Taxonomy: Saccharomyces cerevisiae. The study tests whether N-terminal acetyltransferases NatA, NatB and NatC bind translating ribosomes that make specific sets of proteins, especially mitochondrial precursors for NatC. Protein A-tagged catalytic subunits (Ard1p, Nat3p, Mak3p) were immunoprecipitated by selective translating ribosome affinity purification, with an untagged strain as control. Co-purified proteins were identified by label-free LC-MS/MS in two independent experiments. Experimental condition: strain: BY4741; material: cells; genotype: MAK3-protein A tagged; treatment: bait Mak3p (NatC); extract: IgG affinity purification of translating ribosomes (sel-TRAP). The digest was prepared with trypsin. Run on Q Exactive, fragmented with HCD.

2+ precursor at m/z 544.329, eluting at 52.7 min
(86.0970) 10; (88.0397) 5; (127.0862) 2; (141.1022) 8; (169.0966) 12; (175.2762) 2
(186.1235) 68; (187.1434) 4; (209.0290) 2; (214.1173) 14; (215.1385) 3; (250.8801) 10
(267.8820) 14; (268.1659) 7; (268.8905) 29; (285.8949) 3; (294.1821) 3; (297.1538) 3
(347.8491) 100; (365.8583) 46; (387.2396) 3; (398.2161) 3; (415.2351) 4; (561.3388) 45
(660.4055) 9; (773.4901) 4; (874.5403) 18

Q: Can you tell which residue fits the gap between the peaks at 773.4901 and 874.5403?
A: The spacing of 101.0502 matches threonine (T), whose residue mass is 101.0477.

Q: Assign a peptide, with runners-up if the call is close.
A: NVTIVPGLFK
ID confidence: almost certain

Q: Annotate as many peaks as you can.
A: 86.10 = immonium L/I, 186.12 = a2, 187.14 = internal TI-CO, 214.12 = b2, 215.14 = internal TI, 268.17 = internal PGL, 294.18 = y2, 297.15 = b3-H2O, 415.24 = internal PGLF, 561.34 = y5, 660.41 = y6, 773.49 = y7, 874.54 = y8

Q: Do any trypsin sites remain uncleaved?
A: Zero missed sites.